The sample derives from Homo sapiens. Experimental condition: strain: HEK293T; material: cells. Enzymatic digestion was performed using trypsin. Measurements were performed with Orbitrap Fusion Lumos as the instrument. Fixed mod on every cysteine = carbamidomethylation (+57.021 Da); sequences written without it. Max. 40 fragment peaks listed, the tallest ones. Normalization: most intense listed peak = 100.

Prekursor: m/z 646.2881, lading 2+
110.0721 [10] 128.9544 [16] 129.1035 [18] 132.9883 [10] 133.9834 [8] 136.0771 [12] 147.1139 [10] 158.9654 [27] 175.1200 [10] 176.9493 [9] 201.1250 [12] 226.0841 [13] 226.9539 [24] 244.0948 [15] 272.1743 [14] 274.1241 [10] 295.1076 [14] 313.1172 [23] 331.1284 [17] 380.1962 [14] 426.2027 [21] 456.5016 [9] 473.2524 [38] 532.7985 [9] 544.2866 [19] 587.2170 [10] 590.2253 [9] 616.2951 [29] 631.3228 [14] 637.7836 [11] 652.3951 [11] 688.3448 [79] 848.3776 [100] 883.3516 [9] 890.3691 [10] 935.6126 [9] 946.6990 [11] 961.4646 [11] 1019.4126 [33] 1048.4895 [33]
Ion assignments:
y1: 175.1200
internal SL: 201.1250
b2-H2O: 226.0841
b2: 244.0948
internal LC: 274.1241
b3-H2O: 313.1172
b3: 331.1284
b4-H2O: 426.2027
y4: 473.2524
y5: 544.2866
b5-NH3: 587.2170
y6: 631.3228
precursor-NH3²⁺: 637.7836
y7: 688.3448
y8: 848.3776
y9: 961.4646
y10: 1048.4895
Candidate peptides:
1) ENSLCGSAPNSR, probability 0.99
Formula: C49H82N18O21S
Calculated monoisotopic mass: 1290.5623 Da
Error: -0.5 ppm
Bonds covered: 8 of 11
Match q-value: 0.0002